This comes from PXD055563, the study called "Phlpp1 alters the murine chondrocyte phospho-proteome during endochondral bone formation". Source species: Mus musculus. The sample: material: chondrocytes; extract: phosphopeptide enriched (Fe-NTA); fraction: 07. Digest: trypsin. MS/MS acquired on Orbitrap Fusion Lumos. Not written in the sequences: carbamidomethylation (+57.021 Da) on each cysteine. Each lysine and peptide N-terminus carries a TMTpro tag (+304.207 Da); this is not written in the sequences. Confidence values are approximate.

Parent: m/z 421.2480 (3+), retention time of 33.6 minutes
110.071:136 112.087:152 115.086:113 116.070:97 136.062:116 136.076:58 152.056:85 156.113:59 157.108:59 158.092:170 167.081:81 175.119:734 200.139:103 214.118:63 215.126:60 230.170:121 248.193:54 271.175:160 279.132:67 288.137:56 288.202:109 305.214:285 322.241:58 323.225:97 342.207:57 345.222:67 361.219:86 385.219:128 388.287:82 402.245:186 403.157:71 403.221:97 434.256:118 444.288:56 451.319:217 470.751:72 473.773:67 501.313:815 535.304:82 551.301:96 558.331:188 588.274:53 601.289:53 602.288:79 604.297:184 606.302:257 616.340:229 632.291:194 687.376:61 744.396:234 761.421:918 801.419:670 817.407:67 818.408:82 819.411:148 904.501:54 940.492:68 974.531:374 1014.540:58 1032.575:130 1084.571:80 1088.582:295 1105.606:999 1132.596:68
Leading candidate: RGGADVNIR
Confidence: 0.99
Error: -0.1 ppm
Bond coverage: 8 of 8
Protein match: U1 small nuclear ribonucleoprotein 70 kDa (Snrnp70, Q62376)
Location: 201-209
Species: Mus musculus
Assignments:
112.087 → imm(R-17)
157.108 → y1-18
158.092 → y1-17
175.119 → y1
214.118 → int. VN
271.175 → y2-17
288.202 → y2
305.214 → whole tag
385.219 → y3-17
402.245 → y3
501.313 → y4
535.304 → b8-18^2
558.331 → b3-17
616.340 → y5
687.376 → y6
744.396 → y7
761.421 → b5
801.419 → y8
974.531 → b7